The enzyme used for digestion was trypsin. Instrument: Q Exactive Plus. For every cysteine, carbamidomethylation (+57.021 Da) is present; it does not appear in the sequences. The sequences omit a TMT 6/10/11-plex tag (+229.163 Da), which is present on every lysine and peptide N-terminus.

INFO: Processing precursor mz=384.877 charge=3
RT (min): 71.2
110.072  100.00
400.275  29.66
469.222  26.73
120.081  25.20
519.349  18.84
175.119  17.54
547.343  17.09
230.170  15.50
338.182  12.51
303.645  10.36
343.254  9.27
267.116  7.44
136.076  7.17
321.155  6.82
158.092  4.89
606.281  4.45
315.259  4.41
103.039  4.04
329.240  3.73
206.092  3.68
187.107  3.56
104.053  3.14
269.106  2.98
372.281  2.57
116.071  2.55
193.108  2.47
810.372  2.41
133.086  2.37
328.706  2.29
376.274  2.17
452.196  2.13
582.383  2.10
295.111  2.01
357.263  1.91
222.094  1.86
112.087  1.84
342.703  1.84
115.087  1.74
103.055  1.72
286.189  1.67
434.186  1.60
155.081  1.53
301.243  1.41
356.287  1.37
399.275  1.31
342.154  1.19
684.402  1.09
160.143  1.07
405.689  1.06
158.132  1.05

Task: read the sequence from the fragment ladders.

The neutral mass calculated from the precursor m/z 384.877 and charge 3+ is 1151.609 Da.

The y ladder begins at 19.018 (water plus a proton) and is read from the C-terminus:
y1 175.119: +156.101 = R
y2 338.182: +163.063 = Y
y3 469.222: +131.040 = M
y4 606.281: +137.059 = H
y6 810.372: +204.091 = possibly F + G
Spacing between the final y ion and MH+: 342.24 = L/I with the terminal +229.16

From a start of one proton (1.007), the b ions read from the N-terminal end:
b1 343.254: +342.247 = L/I with the terminal +229.16
b2 400.275: +57.021 = G
b3 547.343: +147.068 = F
b4 684.402: +137.059 = H
Last b ion to whole peptide (MH+, less water): 450.20 = a stretch of undetermined residues

LGFHMYR is the matched peptide, and its calculated mass is 1151.611 Da. The masses do not tell L from I, so that choice is not read from the ladders.

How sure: 99%
Interpreted peaks: 104.053 is Imm-M, 110.072 is Imm-H, 112.087 is Imm-R-NH3, 120.081 is Imm-F, 136.076 is Imm-Y, 158.092 is y1-NH3, 175.119 is y1, 230.170 is cleaved tag, 267.116 is int(MY-CO), 269.106 is int(HM), 295.111 is int(MY), 303.645 is y4^2, 315.259 is a1, 321.155 is y2-NH3, 338.182 is y2, 342.154 is int(GFH), 342.703 is b4^2, 343.254 is b1, 372.281 is a2, 400.275 is b2, 405.689 is y6^2, 452.196 is y3-NH3, 469.222 is y3, 519.349 is a3, 547.343 is b3, 606.281 is y4, 684.402 is b4, 810.372 is y6